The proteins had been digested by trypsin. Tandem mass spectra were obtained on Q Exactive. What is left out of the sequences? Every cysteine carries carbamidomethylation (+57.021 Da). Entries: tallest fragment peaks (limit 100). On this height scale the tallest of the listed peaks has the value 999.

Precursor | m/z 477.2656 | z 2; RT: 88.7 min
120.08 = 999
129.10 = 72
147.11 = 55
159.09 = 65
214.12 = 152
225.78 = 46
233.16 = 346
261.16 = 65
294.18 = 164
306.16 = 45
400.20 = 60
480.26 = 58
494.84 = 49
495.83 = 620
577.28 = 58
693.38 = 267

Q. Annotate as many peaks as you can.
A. 147.11 = y1 | 294.18 = y2 | 480.26 = y3 | 693.38 = y5 | 261.16 = b2 | 129.10 = y1-H2O | 577.28 = y4-NH3 | 233.16 = a2 | 214.12 = int. VN | 400.20 = int. VNW | 120.08 = imm F | 159.09 = imm W

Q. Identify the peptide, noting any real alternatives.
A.
1. FLVNWFK - 98%

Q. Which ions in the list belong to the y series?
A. y1, y2, y3 and y5.

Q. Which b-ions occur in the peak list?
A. b2.

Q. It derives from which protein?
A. Carboxypeptidase (A0A3Q7EST9), residues 207 to 213.